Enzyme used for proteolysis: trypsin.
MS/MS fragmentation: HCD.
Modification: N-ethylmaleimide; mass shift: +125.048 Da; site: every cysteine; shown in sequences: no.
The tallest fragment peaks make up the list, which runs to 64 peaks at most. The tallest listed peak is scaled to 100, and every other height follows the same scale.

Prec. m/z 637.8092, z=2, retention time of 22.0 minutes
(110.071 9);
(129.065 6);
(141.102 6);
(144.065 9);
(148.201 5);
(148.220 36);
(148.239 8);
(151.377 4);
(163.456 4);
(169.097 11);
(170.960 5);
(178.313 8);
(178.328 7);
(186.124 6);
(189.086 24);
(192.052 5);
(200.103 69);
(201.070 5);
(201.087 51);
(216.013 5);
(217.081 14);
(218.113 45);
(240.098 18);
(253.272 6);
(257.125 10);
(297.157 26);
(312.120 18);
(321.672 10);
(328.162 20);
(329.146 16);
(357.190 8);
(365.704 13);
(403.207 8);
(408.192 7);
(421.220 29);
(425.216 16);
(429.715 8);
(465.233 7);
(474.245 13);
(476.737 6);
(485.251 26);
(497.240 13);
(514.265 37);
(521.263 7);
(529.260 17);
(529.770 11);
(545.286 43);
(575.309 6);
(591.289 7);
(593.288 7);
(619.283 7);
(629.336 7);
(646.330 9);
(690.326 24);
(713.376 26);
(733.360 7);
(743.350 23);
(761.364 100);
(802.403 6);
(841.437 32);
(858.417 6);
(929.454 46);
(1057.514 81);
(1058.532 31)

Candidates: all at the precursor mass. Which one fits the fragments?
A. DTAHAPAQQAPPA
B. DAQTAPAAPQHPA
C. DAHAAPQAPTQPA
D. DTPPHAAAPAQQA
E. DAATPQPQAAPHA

Choose D, DTPPHAAAPAQQA. A count of matched b and y ions gives 4 for A, 1 for B, 1 for C, 15 for D and 1 for E.

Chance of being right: 0.99
Explained peaks:
761.364 b8
1057.514 b11
200.103 y2-H2O
201.087 y2-NH3
929.454 b10
218.113 y2
545.286 int PPHAAA
514.265 y5
1058.532 y11
297.157 int PAQ
690.326 b7
189.086 a2
743.350 b8-H2O
328.162 y3-H2O
529.260 b11 2+
425.216 int PAQQ
329.146 y3-NH3
217.081 b2
497.240 y5-NH3
169.097 int AP
529.770 y11 2+
257.125 int QQ
110.071 H immonium
429.715 b9 2+
465.233 b10 2+
619.283 b6
591.289 a6
521.263 y11-NH3 2+
593.288 b12 2+
858.417 b9
141.102 int AP-CO